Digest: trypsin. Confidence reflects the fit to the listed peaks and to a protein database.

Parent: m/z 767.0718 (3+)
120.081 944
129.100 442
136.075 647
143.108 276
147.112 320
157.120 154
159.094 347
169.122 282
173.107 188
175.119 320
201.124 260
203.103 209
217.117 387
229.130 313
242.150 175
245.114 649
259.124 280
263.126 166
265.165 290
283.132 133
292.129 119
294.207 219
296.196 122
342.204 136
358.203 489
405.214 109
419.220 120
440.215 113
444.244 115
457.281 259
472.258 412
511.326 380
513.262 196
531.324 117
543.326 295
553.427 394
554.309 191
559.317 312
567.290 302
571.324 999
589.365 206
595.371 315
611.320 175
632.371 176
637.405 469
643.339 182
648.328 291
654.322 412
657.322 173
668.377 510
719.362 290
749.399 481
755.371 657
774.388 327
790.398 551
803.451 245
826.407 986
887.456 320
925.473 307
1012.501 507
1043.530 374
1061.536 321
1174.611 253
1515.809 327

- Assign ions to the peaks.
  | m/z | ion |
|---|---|
| 175.119 | y1 +R |
| 567.290 | y5 |
| 654.322 | y6 +S |
| 755.371 | y7 +T |
| 826.407 | y8 +A |
| 925.473 | y9 +V |
| 1012.501 | y10 +S |
| 643.339 | b6 |
| 774.388 | b7 +M |
| 1061.536 | b10 +LSS |
| 1174.611 | b11 +I |
| 611.320 | y12-NH3++ |
| 1043.530 | b10-H2O |
| 292.129 | int. SGF |
| 120.081 | imm. F |

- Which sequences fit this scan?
  FPPSLTMLSSILSVATSGFTSR, 0.99

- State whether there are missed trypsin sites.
  None present.